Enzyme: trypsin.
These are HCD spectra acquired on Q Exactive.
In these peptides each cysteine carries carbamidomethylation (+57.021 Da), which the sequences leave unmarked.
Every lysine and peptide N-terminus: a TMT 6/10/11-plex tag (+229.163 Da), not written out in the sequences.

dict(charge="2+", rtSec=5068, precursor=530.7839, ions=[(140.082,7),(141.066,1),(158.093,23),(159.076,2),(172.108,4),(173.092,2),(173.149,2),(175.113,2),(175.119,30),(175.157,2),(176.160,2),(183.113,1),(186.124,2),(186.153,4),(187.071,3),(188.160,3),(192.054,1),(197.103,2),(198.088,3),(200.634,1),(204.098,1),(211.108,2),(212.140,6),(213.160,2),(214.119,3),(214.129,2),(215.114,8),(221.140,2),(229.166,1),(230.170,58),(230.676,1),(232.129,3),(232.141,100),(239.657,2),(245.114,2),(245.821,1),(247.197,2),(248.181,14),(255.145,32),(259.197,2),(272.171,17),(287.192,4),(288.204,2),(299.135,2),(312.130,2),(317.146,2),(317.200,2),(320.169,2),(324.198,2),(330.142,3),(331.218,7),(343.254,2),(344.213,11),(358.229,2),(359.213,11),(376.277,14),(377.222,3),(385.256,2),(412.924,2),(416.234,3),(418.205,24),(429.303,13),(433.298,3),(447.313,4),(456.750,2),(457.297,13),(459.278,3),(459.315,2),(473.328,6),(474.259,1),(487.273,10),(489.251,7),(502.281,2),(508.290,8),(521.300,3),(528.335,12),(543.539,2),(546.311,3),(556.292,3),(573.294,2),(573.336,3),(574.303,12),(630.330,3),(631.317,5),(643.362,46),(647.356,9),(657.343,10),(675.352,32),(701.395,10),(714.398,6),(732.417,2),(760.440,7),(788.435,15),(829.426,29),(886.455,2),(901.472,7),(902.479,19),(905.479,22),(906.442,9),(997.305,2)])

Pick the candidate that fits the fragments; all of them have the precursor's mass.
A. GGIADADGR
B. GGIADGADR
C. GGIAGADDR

Which one? A, GGIADADGR.

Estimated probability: 99%
Fragment annotation: 158.093 is y1-17, 159.076 is int(AD-28), 175.119 is y1, 187.071 is int(AD), 214.129 is y2-18, 215.114 is y2-17, 230.170 is tag ion, 232.141 is y2, 259.197 is a1, 287.192 is b1, 330.142 is y3-17, 344.213 is b2, 418.205 is y4, 429.303 is a3, 457.297 is b3, 528.335 is b4, 643.362 is b5, 714.398 is b6, 829.426 is b7, 886.455 is b8
Apparently also in the isolation window: EQSTLPR (2+), giving 272.171 is y2, 385.256 is y3, 487.273 is b2, 573.336 is y5, 574.303 is b3, 675.352 is b4, 701.395 is y6, 788.435 is b5